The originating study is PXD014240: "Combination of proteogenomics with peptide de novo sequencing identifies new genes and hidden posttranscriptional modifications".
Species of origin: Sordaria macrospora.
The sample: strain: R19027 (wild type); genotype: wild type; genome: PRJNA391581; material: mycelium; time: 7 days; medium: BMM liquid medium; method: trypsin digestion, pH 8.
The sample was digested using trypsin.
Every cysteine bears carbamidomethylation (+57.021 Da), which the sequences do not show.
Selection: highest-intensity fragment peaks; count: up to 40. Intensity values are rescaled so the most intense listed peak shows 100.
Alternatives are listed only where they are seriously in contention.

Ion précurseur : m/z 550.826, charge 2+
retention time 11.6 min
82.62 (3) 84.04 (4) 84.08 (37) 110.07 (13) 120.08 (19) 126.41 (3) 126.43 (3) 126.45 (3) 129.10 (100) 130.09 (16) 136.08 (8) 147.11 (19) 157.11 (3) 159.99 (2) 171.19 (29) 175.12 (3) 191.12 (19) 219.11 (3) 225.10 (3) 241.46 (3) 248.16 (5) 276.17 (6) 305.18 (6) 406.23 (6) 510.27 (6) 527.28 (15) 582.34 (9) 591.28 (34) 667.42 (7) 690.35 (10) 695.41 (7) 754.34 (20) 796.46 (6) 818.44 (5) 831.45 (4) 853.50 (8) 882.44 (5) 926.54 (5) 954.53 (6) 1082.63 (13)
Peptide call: RLPSQLTGTK
Est. probability: 0.99
Elemental formula: C47H85N15O15
Calculated monoisotopic mass: 1099.6350 Da
Matched intensity: 55%
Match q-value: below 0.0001
From protein: Dihydrofolate reductase (SMACR_00145, A0A8S8ZHK4)
Residues: 46-55
Precursor neutral mass: 1099.637 Da
Stretches of unproven order: R1-L2, P3-Q5
Marked peaks: 129.10 (y1-H2O), 84.08 (imm. K-NH3), 147.11 (y1), 130.09 (y1-NH3), 527.28 (int PSQLT), 582.34 (b5), 853.50 (b8), 667.42 (a6), 695.41 (b6), 305.18 (y3), 796.46 (b7), 406.23 (y4), 954.53 (b9), 926.54 (y9-H2O), 248.16 (y2), 831.45 (y8), 84.04 (imm. Q-NH3)
Looks chimeric with: AFKYPAM[+15.9949]EK (2+), giving 219.11 (b2), 510.27 (b4), 591.28 (y5), 754.34 (y6), 882.44 (y7)